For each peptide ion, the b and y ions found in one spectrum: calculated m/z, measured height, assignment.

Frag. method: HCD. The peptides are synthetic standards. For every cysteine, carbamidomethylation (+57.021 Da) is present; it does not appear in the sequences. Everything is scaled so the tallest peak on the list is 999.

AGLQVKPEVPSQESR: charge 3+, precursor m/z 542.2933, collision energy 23
242.150 70 b3
262.151 30 y2
352.172 999 y6(2+)
370.208 60 b4
391.194 20 y3
401.706 30 y7(2+)
412.237 50 b8(2+)
461.771 50 b9(2+)
469.277 100 b5
510.298 10 b10(2+)
514.754 50 y9(2+)
519.252 60 y4
578.801 80 y10(2+)
597.372 10 b6
606.284 150 y5
628.336 120 y11(2+)
692.365 180 y12(2+)
703.337 559 y6
748.907 30 y13(2+)
777.418 40 y14(2+)
802.405 10 y7
823.467 170 b8
922.536 370 b9
1028.501 50 y9

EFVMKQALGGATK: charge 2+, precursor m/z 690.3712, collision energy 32
147.113 230 y1
248.160 300 y2
277.118 999 b2
319.198 70 y3
376.187 400 b3
433.241 350 y5
437.261 170 y9(2+)
502.781 220 y10(2+)
507.227 40 b4
546.325 240 y6
552.316 280 y11(2+)
617.362 410 y7
625.850 150 y12(2+)
635.322 20 b5
745.420 519 y8
763.381 70 b6
834.418 50 b7
873.515 609 y9
947.502 20 b8
1004.556 589 y10
1061.545 20 b10
1103.624 210 y11
1132.582 30 b11
1233.630 20 b12

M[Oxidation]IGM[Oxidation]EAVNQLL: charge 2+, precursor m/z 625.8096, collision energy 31
132.102 140 y1
245.186 450 y2
261.127 140 b2
318.148 80 b3
373.245 50 y3
465.184 100 b4
487.287 30 y4
594.226 260 b5
665.263 909 b6
764.332 999 b7
878.375 240 b8
1006.433 629 b9

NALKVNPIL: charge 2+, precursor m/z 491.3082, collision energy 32
132.102 130 y1
186.087 170 b2
245.186 90 y2
299.171 100 b3
320.692 70 b6(2+)
342.239 50 y3
369.219 120 b7(2+)
427.266 20 b4
456.282 40 y4
526.335 80 b5
640.378 999 b6
683.445 60 y6
737.430 190 b7
796.529 120 y7
850.515 30 b8
867.566 20 y8

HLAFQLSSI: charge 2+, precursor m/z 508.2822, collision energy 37
110.071 440 imm H
132.102 549 y1
219.134 659 y2
235.132 10 b4(2+)
251.150 999 b2
299.161 90 b5(2+)
306.166 50 y3
322.187 549 b3
399.219 20 b7(2+)
469.256 799 b4
597.314 949 b5
710.398 170 b6
797.430 20 b7

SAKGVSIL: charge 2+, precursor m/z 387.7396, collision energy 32
132.102 999 y1
159.076 50 b2
245.186 50 y2
265.650 10 b6(2+)
287.171 50 b3
344.193 110 b4
443.261 200 b5
530.293 490 b6
616.403 50 y6
643.377 120 b7

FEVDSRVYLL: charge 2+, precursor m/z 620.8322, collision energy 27
132.102 120 y1
245.186 220 y2
277.118 719 b2
367.677 10 b6(2+)
376.187 60 b3
408.249 20 y3
417.211 60 b7(2+)
482.777 20 y8(2+)
491.214 20 b4
498.743 140 b8(2+)
555.285 80 b9(2+)
663.419 20 y5
734.347 80 b6
750.451 220 y6
833.415 260 b7
865.478 480 y7
964.546 999 y8
996.479 480 b8
1093.589 140 y9
1109.563 200 b9

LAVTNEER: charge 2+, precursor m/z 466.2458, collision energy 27
175.119 50 y1
185.128 919 b2
284.197 110 b3
304.162 100 y2
324.651 30 y5(2+)
374.185 230 y6(2+)
385.245 30 b4
409.704 10 y7(2+)
433.204 60 y3
547.247 320 y4
648.295 999 y5
747.363 999 y6
818.400 390 y7

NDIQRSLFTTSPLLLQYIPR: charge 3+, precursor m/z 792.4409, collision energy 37
175.119 400 y1
230.077 260 b2
272.172 999 y2
343.161 180 b3
385.256 210 y3
548.319 509 y4
676.378 689 y5
714.353 190 b6
789.462 839 y6
827.437 390 b7
902.546 519 y7
974.505 430 b8
1015.630 150 y8
1075.553 140 b9
1112.683 949 y9
1263.633 210 b11